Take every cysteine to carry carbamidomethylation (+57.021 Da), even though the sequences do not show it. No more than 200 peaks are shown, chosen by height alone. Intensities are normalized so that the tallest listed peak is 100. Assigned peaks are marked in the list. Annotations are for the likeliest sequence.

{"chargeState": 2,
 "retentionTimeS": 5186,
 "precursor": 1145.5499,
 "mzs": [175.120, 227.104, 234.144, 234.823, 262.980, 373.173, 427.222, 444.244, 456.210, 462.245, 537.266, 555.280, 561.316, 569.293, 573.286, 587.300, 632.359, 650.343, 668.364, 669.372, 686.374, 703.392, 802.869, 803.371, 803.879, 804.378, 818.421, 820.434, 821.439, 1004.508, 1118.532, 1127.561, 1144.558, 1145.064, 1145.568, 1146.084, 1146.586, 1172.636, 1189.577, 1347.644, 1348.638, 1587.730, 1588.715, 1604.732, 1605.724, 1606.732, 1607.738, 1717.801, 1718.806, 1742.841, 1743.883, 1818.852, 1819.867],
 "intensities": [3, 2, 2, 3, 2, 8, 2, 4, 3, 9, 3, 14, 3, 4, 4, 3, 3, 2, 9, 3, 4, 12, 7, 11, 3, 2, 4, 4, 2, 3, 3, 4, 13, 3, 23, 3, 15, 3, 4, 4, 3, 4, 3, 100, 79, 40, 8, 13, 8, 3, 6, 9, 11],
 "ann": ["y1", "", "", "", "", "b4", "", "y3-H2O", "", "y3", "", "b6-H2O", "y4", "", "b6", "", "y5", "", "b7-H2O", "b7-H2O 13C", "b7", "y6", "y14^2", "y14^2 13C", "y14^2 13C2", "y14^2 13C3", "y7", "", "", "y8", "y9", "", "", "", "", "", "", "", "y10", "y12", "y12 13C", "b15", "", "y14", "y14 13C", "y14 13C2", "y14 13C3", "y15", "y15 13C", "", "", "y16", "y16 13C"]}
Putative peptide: LGSDVTLPCGTANWDAAVTWR
Probability correct: 99%
Other candidates: none close
PTMs: only the fixed ones; Elemental formula: C100H152N28O32S; Share of listed intensity explained: 79%; Bonds covered: 14 of 20; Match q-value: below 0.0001; Protein match: Ciliary neurotrophic factor receptor subunit alpha (CNTFR, P26992); Location: 38-58; Species: Homo sapiens; Neutral mass: 2289.085 Da; Residues whose order the peaks leave open: L1-D4, P8-C9, G10-T11, T19-W20

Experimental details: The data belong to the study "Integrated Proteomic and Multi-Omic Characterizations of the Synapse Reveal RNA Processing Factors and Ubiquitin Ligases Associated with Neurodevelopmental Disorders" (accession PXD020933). The study's record names Homo sapiens and Mus musculus. Recorded for this sample: strain: hiPSC-derived induced neurons; material: induced neurons; time: 3 weeks; extract: postsynaptic density fraction. Protease used: trypsin. These are HCD spectra acquired on Q Exactive.